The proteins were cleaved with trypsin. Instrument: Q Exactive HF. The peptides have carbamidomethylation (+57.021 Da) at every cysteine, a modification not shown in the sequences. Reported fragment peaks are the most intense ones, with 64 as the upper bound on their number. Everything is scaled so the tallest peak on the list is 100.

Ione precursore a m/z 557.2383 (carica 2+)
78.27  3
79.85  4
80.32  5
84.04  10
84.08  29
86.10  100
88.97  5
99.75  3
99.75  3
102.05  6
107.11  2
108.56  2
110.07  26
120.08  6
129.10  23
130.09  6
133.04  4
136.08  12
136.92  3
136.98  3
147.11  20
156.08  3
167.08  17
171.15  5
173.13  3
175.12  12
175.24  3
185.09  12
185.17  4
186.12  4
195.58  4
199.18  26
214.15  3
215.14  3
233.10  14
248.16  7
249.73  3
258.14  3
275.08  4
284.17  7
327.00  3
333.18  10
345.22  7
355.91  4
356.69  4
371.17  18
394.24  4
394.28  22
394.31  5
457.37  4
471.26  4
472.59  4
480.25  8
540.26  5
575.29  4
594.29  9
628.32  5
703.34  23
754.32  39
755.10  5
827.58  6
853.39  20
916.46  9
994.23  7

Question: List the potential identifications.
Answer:
* EMVCNFGEK (prob. 99%)

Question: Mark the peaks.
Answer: 147.11 -> y1+, 333.18 -> y3+, 480.25 -> y4+, 594.29 -> y5+, 754.32 -> y6+, 853.39 -> y7+, 129.10 -> y1-H2O+, 130.09 -> y1-NH3+, 258.14 -> y2-H2O+, 102.05 -> a1+, 233.10 -> a2+, 84.04 -> imm E-H2O, 84.08 -> imm K-NH3, 120.08 -> imm F, 133.04 -> imm C(cam)